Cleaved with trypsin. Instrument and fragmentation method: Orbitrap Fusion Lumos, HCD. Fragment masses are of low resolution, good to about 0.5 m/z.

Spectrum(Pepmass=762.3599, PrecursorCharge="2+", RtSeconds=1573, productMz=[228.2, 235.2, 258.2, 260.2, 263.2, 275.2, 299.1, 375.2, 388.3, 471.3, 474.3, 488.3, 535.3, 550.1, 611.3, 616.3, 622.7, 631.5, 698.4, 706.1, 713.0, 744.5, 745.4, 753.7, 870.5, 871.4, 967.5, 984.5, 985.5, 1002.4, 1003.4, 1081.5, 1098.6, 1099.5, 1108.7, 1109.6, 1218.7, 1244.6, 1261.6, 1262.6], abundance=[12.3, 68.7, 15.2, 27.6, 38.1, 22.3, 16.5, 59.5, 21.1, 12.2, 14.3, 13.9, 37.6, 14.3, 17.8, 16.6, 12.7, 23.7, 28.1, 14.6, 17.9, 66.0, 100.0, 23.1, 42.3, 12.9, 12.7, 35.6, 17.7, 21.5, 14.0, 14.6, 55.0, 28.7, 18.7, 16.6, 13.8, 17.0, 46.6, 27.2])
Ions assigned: 235.2 a2 | 260.2 y2 | 263.2 b2 | 375.2 y3 | 474.3 y4 | 550.1 y10++ | 611.3 y5 | 631.5 y11++ | 698.4 y6 | 713.0 y12++ | 870.5 y8 | 871.4 y8 isotope | 967.5 y9-NH3 | 984.5 y9 | 985.5 y9 isotope | 1081.5 y10-NH3 | 1098.6 y10 | 1099.5 y10 isotope | 1244.6 y11-NH3 | 1261.6 y11 | 1262.6 y11 isotope
Sequence: VYYNNGDSHVDLK 99%
Mods: none
Calculated mass: 1522.7052 Da
Error: +0.0 ppm
Intensity explained: 57%
Bonds covered: 10 of 12
Order taken from the database: G6-D7, L12-K13